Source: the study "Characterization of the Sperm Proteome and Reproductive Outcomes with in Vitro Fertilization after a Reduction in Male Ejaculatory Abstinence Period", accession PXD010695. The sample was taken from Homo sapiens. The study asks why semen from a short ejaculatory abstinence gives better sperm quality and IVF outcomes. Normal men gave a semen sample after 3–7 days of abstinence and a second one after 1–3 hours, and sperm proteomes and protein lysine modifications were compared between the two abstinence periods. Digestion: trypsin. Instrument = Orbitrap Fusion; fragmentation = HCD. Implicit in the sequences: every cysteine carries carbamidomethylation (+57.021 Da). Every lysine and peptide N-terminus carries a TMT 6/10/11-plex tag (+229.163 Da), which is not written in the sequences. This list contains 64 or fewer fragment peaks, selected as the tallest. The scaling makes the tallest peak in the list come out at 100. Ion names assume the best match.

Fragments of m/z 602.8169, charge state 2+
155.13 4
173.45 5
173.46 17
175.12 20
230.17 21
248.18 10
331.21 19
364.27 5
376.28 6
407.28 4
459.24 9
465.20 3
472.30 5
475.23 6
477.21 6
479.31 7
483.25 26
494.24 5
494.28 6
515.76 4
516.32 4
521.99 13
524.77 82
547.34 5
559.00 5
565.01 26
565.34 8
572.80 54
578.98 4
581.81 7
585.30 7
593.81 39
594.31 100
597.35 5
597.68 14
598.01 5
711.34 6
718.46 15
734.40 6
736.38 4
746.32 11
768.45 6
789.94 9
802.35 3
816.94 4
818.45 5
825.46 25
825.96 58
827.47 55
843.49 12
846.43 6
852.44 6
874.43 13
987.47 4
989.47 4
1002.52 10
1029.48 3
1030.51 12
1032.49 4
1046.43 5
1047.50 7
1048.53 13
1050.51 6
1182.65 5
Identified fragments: nothing assigned
Possible sequences: unidentified